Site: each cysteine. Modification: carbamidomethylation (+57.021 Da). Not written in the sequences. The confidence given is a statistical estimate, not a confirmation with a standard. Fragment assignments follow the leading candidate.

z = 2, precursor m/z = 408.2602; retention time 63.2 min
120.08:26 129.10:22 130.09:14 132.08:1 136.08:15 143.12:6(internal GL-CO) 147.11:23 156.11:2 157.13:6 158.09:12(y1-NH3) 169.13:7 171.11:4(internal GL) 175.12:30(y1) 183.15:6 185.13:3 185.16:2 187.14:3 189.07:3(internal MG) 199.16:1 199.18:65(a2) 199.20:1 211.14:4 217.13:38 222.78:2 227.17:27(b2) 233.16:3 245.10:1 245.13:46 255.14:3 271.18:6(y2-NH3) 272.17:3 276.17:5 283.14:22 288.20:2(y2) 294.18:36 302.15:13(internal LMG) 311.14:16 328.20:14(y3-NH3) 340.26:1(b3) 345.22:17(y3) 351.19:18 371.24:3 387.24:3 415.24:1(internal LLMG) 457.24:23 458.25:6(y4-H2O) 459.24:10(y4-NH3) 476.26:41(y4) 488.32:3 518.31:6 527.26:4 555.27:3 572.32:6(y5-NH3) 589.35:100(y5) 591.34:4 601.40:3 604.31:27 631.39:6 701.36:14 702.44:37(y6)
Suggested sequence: ILLMGLR
Certainty: confident, 99%
Could also be: nothing close
Intensity explained: 48%; Cleavages seen: 6 of 6; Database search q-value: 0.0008

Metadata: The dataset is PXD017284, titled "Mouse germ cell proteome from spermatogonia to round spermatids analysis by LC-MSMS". The sample is from Mus musculus. The enzyme used for digestion was trypsin. The peptide ions were fragmented by HCD; the mass spectrometer was Q Exactive HF.